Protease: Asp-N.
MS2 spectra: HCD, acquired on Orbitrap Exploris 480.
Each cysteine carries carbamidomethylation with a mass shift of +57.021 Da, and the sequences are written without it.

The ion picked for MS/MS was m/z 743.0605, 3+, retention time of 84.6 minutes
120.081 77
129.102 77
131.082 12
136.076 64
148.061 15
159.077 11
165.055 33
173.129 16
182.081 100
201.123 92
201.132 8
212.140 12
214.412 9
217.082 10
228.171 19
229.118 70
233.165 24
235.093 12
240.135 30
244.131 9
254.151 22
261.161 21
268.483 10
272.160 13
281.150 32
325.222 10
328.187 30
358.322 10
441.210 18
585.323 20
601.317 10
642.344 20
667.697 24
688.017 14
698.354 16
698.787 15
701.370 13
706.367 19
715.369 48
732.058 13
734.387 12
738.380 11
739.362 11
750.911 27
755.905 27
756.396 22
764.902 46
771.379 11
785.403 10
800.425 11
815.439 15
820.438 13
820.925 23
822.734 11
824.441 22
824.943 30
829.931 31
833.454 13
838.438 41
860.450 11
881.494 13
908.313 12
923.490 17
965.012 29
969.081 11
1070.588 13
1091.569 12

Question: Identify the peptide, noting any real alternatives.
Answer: DIVKEGSNKVGTNSVFLGTVY
P(correct): 98%

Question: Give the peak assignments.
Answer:
120.08,immonium F
131.08,internal-GT-CO
136.08,immonium Y
159.08,internal-GT
182.08,y1
201.12,a2
228.17,internal-VK
229.12,b2
233.17,internal-FL-CO
254.15,internal-LGT-H2O
261.16,internal-FL
272.16,internal-LGT
281.15,y2
328.19,b3
585.32,b5
642.34,b6
706.37,b14-H2O 2+
715.37,b14 2+
755.91,b15-H2O 2+
756.40,b15-NH3 2+
764.90,b15 2+
829.93,b16-NH3 2+
838.44,b16 2+
923.49,b18 2+
965.01,b19-H2O 2+
1070.59,b10

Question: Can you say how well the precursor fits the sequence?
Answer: The error is +2.9 ppm relative to the theoretical m/z of 743.0583.

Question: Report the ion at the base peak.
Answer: The peak at m/z 182.081 is y1: the last residue (Y), charge 1+.

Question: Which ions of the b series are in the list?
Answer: b2, b3, b5, b6, b10, b14, b15, b16 and b18.

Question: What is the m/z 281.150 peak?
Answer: mz=281.150; ion=y2; description=the last 2 residues (VY), charge 1+